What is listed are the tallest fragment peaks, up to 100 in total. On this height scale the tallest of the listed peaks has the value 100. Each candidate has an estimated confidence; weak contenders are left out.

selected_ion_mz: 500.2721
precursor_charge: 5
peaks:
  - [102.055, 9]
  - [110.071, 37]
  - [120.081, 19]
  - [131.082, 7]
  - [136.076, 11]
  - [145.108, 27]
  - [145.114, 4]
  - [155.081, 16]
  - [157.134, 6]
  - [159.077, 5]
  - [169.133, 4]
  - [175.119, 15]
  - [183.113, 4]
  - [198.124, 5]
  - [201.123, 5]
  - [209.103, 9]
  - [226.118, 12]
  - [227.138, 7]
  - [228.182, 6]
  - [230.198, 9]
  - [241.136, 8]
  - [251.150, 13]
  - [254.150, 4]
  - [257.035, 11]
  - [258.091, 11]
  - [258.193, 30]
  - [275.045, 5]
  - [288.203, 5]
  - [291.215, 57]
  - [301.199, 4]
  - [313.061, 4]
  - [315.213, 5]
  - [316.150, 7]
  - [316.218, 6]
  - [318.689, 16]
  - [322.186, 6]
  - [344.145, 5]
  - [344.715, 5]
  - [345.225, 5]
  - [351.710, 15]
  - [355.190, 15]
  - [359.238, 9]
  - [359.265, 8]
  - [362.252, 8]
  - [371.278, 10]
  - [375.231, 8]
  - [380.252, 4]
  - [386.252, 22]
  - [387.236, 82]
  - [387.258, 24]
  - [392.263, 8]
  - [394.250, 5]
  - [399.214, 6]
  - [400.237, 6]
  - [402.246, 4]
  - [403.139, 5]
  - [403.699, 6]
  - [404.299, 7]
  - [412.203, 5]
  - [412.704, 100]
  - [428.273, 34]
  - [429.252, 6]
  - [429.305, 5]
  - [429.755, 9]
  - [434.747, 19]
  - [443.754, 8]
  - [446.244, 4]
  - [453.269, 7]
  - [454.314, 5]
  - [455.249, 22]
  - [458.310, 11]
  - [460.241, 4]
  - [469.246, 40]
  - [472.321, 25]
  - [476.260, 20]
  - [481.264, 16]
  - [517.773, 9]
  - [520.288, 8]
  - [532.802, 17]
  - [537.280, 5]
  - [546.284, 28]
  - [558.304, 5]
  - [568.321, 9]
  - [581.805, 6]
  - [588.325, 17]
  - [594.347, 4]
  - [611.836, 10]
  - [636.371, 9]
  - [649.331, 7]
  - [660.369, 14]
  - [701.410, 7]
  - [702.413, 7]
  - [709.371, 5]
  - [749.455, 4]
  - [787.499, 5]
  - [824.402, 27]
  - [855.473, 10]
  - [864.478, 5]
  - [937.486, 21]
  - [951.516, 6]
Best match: [iTRAQ4plex]-AAGHLDDLPGALSALSDLHAHK[iTRAQ4plex]
Certainty: very high
Next best: nothing close
Modified residues: an iTRAQ 4-plex tag on the N-terminus and an iTRAQ 4-plex tag on K22 | Calculated mass: 2496.3329 Da | Share of listed intensity explained: 51% | Cleavages seen: 17 of 21 | Measured neutral mass: 2496.324 Da | Order not fixed by the main ion series: A1-H4, H19-A20
Ions assigned: immonium H at 110.07 | internal SA-CO at 131.08 | cleaved tag at 145.11 | internal PG at 155.08 | internal SA at 159.08 | internal LS-H2O at 183.11 | internal LS at 201.12 | internal HA at 209.10 | internal PGA at 226.12 | b4^2 at 241.14 | internal HL at 251.15 | y1 at 291.22 | internal LSD at 316.15 | y4^2 at 318.69 | internal LHA at 322.19 | internal LDD at 344.15 | b6^2 at 355.19 | y5^2 at 375.23 | b7-H2O^2 at 403.70 | b7^2 at 412.70 | y2 at 428.27 | a4 at 453.27 | b8-H2O^2 at 460.24 | b8^2 at 469.25 | y7^2 at 476.26 | b4 at 481.26 | b9^2 at 517.77 | y8^2 at 532.80 | b10-H2O^2 at 537.28 | b10^2 at 546.28 | y9^2 at 568.32 | b11^2 at 581.81 | b5 at 594.35 | y10^2 at 611.84 | y4 at 636.37 | b6 at 709.37 | y5 at 749.46 | b7 at 824.40 | y6 at 864.48 | b8 at 937.49 | y7 at 951.52

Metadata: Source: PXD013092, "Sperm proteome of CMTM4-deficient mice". The sample material stems from Mus musculus. Sample details: material: sperm; itraq mix: Cmtm4 knockout and wild type. Digest: trypsin. What were the spectra measured on? Q Exactive.